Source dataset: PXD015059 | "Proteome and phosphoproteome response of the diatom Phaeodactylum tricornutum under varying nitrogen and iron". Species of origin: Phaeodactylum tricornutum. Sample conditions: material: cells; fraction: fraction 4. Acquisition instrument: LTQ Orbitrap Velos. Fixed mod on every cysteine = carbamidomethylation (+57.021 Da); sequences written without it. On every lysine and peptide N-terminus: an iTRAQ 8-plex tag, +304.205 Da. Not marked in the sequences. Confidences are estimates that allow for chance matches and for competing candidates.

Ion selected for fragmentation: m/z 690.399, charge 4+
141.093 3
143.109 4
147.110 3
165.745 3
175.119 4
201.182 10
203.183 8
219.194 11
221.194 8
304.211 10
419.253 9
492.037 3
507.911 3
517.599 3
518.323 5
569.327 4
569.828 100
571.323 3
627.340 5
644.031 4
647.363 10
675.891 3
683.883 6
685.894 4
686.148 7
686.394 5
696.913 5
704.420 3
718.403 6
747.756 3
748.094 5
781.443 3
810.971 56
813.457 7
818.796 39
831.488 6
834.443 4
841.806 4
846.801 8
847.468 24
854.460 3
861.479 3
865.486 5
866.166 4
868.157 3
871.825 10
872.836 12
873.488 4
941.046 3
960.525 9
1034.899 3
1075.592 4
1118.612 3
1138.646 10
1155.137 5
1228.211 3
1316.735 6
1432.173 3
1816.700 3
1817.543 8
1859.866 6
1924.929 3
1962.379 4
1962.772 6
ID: NVEALEKLDPYAAEKR (very high, 99%)
Elemental formula: C102[13C]21H204N31[15N]3O36
Theoretical neutral mass: 2757.5793 Da
Intensity explained: 50%
Neutral mass: 2757.567 Da
Explained peaks:
141.093 3 ?
143.109 4 ?
147.110 3 ?
165.745 3 ?
175.119 4 y1
201.182 10 ?
203.183 8 ?
219.194 11 ?
221.194 8 ?
304.211 10 y2++
419.253 9 b1
492.037 3 ?
507.911 3 ?
517.599 3 ?
518.323 5 b2
569.327 4 ?
569.828 100 y7++
571.323 3 ?
627.340 5 y8++
644.031 4 ?
647.363 10 b3
675.891 3 ?
683.883 6 y9++
685.894 4 precursor-H2O++++
686.148 7 precursor-NH3++++
686.394 5 precursor-NH3++++ isotope
696.913 5 b7++
704.420 3 internal AAEK
718.403 6 b4
747.756 3 y14+++
748.094 5 y14+++ isotope
781.443 3 ?
810.971 56 b9++
813.457 7 ?
818.796 39 ?
831.488 6 b5
834.443 4 ?
841.806 4 ?
846.801 8 ?
847.468 24 ?
854.460 3 ?
861.479 3 ?
865.486 5 ?
866.166 4 ?
868.157 3 ?
871.825 10 ?
872.836 12 ?
873.488 4 ?
941.046 3 ?
960.525 9 b6
1034.899 3 ?
1075.592 4 ?
1118.612 3 ?
1138.646 10 y7
1155.137 5 ?
1228.211 3 ?
1316.735 6 ?
1432.173 3 ?
1816.700 3 ?
1817.543 8 ?
1859.866 6 ?
1924.929 3 ?
1962.379 4 ?
1962.772 6 ?